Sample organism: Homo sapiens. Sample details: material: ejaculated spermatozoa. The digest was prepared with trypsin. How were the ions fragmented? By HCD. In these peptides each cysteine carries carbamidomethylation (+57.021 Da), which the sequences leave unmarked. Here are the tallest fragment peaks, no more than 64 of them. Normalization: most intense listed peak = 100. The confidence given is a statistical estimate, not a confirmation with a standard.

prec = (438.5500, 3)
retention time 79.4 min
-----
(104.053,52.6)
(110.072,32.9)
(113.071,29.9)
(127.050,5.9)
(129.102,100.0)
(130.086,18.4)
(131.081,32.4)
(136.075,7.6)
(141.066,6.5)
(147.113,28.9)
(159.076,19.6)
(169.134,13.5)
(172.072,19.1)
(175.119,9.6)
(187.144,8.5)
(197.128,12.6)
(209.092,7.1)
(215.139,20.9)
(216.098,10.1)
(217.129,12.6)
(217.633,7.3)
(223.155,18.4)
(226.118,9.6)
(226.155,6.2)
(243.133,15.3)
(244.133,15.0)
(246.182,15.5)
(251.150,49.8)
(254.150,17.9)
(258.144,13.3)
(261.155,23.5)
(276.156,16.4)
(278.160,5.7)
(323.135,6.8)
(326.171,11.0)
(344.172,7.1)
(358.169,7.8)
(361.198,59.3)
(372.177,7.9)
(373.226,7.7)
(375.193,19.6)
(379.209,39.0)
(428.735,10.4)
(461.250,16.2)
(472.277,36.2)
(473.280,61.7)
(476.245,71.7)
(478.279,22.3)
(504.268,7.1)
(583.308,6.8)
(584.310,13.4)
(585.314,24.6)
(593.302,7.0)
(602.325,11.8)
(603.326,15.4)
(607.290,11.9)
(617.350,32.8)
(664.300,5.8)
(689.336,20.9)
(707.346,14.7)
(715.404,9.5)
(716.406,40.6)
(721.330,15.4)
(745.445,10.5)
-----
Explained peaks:
| m/z | ion |
|---|---|
| 104.053 | Imm-M |
| 110.072 | Imm-H |
| 129.102 | y1-H2O+ |
| 130.086 | y1-NH3+ |
| 131.081 | y2++ |
| 147.113 | y1+ |
| 216.098 | internal TN |
| 223.155 | a2+ |
| 251.150 | b2+ |
| 261.155 | y2+ |
| 358.169 | y3-NH3+ |
| 361.198 | b3-H2O+ |
| 379.209 | b3+ |
| 461.250 | b4-NH3+ |
| 476.245 | y4+ |
| 478.279 | b4+ |
| 593.302 | b5+ |
| 607.290 | y5+ |
| 689.336 | b7-H2O+ |
| 707.346 | b7+ |
| 721.330 | y7+ |
Sequences that fit:
* HLQVDGGMTNNK, good
PTMs: none; Calculated monoisotopic mass: 1312.6194 Da; Precursor mass error: +6.7 ppm; Matched intensity: 50%; Backbone bonds with an ion: 8 of 11; Protein match: Glycerol kinase 2 (GK2, Q14410); Position in protein: 421-432; Measured neutral mass: 1312.628 Da; Order taken from the database: H1-L2, T9-N10